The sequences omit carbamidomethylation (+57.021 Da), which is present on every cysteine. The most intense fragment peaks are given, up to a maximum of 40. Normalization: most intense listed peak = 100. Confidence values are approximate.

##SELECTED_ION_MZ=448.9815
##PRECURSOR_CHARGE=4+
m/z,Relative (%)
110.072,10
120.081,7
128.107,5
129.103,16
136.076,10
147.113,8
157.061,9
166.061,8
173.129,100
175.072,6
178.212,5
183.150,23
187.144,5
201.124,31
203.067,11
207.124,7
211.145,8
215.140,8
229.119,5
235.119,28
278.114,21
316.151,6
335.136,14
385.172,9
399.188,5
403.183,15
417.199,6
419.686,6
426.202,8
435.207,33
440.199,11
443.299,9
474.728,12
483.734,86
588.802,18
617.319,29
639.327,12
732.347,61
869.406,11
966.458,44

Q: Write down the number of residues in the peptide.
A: Residue count: 16.

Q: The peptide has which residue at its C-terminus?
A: Lysine, symbol K.

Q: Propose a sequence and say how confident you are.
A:
- SISDITPIPHN(+0.98)GCRPK [99%]

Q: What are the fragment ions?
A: 110.072 -> imm. H, 129.103 -> y1-H2O, 147.113 -> y1, 173.129 -> a2, 175.072 -> int SD-CO, 183.150 -> int PI-CO, 187.144 -> int IT-CO, 201.124 -> b2, 203.067 -> int SD, 207.124 -> int PH-CO, 211.145 -> int PI, 215.140 -> int IT, 229.119 -> int DI, 235.119 -> int PH, 316.151 -> int ISD, 385.172 -> b4-H2O, 403.183 -> b4, 417.199 -> int SDIT, 435.207 -> y7²⁺, 483.734 -> y8²⁺, 588.802 -> b11²⁺, 617.319 -> b6, 639.327 -> y11²⁺, 732.347 -> y6, 869.406 -> y7, 966.458 -> y8

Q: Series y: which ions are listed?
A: y1, y6, y7, y8 and y11.

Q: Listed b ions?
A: b2, b4, b6 and b11.

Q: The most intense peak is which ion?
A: Ion: a2. m/z: 173.129. Corresponds to the first 2 residues (SI), charge 1+, minus CO.

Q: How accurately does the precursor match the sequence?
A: The calculated m/z comes out at 448.9807, for an error of +1.7 ppm.